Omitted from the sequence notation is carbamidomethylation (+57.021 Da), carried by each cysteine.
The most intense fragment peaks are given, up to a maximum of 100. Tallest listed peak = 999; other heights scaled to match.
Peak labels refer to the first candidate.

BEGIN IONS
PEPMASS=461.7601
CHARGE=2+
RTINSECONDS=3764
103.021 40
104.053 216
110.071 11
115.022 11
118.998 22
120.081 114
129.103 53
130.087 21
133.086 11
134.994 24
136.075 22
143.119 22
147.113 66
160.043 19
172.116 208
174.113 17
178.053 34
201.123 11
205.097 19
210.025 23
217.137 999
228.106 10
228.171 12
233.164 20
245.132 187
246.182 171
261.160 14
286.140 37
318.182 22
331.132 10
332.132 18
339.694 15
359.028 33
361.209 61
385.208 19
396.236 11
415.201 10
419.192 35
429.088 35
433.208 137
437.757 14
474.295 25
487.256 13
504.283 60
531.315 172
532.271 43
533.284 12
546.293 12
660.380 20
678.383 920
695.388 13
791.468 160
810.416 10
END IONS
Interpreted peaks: {"a2": 217.137, "y6": 678.383, "imm(M)": 104.053, "b2": 245.132, "y5": 531.315, "y2": 246.182, "y7": 791.468, "FGID internal": 433.208, "imm(F)": 120.081, "y1": 147.113, "y3": 361.209, "y1-H2O": 129.103, "GID internal": 286.140, "y4": 474.295, "IFG internal": 318.182, "y1-NH3": 130.087, "IF-CO internal": 233.164, "GIDV internal": 385.208, "FG internal": 205.097, "y6^2": 339.694, "IF internal": 261.160, "y2-H2O": 228.171, "y7^2": 396.236}
Sequence: MIFGIDVK
Probability correct: 0.99
Lower-ranked matches: none found
PTMs: none | Monoisotopic mass: 921.4994 Da | Precursor mass error: +6.8 ppm | Bonds covered: 7 of 7 | Source protein: Melanoma-associated antigen 4 (MAGEA4, P43358) | Species: Homo sapiens

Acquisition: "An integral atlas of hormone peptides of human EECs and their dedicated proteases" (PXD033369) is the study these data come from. The material is from Homo sapiens. Sample details: genotype: wild type. The peptides come from proteins digested with trypsin. The experiment used Orbitrap Exploris 480 as its mass spectrometer.